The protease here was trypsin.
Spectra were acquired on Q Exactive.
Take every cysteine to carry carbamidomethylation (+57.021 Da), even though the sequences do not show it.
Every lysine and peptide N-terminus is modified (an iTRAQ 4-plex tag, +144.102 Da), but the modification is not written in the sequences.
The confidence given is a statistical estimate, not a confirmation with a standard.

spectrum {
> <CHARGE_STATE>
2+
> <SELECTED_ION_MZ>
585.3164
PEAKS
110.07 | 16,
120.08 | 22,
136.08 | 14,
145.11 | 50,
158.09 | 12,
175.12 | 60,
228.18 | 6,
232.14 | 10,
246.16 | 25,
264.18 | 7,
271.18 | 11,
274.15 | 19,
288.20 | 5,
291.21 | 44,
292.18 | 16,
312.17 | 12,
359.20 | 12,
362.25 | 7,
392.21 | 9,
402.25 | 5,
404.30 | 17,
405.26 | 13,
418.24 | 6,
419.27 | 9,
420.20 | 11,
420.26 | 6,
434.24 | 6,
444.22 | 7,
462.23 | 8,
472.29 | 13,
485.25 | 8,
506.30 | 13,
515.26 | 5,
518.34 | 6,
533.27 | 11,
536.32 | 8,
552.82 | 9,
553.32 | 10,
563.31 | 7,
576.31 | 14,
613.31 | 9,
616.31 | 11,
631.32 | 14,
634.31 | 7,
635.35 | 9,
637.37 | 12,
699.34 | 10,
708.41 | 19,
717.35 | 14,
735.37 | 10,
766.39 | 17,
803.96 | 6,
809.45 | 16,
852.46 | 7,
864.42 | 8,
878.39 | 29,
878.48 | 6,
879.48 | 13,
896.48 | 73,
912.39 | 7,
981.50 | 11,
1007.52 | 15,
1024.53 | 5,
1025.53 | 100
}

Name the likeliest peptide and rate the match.
  ESTATTFLR (0.99)

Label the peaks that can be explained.
175.12: y1 +R; 288.20: y2 +L; 536.32: y4 +TF; 637.37: y5 +T; 708.41: y6 +A; 809.45: y7 +T; 896.48: y8 +S; 274.15: b1 +E; 462.23: b3 +ST; 533.27: b4 +A; 634.31: b5 +T; 735.37: b6 +T; 158.09: y1-NH3; 271.18: y2-NH3; 418.24: y3-NH3; 878.48: y8-H2O; 444.22: b3-H2O; 515.26: b4-H2O; 616.31: b5-H2O; 717.35: b6-H2O; 864.42: b7-H2O; 246.16: a1; 576.31: p-H2O 2+; 120.08: immonium F; 145.11: intact tag

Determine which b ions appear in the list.
b1, b3, b4, b5 and b6.

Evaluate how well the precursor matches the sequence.
The theoretical value, m/z 585.3178, yields a relative error of -2.3 ppm.